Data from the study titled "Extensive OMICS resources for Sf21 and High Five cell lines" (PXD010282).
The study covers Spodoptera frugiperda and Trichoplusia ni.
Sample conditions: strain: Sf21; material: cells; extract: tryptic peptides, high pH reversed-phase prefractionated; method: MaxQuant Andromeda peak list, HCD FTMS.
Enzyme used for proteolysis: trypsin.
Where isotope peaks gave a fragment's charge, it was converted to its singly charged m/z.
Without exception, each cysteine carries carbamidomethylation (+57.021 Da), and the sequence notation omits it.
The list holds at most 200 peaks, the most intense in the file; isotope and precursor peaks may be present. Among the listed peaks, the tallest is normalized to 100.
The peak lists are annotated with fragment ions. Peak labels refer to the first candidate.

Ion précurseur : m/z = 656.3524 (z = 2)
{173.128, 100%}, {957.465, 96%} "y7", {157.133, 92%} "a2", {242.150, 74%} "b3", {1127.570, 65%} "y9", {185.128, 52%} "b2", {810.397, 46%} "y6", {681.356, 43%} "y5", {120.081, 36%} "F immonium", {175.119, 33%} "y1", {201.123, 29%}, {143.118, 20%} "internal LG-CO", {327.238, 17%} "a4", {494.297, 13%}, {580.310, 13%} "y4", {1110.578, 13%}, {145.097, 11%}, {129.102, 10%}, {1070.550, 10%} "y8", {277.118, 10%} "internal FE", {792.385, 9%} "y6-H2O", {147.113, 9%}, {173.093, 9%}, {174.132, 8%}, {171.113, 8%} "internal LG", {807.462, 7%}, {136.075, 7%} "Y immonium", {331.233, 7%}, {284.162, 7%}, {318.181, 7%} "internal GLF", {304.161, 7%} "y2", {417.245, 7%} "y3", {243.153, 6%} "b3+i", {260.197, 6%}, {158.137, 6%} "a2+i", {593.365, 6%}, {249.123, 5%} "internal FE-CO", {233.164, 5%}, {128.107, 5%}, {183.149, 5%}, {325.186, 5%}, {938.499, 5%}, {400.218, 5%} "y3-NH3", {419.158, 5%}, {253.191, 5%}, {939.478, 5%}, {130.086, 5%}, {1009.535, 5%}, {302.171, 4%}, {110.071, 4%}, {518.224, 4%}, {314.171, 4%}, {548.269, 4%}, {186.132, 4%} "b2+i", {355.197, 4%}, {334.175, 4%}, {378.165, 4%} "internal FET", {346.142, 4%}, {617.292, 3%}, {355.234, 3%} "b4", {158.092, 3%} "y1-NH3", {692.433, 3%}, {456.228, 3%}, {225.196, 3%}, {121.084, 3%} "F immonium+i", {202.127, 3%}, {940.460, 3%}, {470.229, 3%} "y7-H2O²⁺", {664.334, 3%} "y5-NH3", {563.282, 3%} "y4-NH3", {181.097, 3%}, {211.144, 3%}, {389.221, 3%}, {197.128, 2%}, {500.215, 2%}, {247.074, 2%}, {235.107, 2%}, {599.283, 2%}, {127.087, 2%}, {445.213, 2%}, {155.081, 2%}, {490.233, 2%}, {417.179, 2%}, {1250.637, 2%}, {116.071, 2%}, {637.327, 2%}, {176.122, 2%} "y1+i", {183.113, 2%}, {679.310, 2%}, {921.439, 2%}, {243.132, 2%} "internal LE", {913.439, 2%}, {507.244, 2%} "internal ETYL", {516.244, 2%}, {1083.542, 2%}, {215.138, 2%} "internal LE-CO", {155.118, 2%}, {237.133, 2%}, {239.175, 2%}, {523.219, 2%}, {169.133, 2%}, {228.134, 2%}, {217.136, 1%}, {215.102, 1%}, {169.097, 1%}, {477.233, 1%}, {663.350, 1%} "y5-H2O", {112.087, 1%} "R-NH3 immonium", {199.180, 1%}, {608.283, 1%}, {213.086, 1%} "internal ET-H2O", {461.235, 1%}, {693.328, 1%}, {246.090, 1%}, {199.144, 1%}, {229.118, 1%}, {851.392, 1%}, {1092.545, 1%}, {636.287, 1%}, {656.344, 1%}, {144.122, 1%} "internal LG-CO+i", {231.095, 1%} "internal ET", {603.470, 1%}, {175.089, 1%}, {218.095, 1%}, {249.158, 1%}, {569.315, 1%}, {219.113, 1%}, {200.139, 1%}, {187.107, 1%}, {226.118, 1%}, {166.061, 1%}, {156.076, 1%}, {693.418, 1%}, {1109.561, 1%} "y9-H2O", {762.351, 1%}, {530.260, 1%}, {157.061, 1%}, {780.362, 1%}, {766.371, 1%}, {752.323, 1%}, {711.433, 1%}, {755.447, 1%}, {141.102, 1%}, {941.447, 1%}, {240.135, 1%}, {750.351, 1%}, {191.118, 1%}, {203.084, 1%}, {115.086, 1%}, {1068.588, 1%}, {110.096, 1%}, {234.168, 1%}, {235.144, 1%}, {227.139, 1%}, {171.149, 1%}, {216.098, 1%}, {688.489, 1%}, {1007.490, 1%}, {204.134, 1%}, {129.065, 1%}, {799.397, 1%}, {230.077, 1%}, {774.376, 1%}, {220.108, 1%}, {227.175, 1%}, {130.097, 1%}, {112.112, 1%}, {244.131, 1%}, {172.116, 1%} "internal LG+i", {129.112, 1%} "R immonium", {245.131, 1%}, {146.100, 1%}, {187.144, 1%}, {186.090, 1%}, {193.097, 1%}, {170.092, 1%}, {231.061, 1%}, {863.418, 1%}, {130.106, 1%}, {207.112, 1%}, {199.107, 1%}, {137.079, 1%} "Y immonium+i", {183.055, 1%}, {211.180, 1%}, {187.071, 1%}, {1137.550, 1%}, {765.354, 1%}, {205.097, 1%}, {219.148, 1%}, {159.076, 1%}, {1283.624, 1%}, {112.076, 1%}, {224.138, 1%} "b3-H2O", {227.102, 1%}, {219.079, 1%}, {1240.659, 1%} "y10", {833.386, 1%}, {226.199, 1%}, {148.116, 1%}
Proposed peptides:
* ALGLFETYLER, probability 99%
Molecular formula: C61H94N14O18
Cleavages seen: 10 of 10
Precursor neutral mass: 1310.690 Da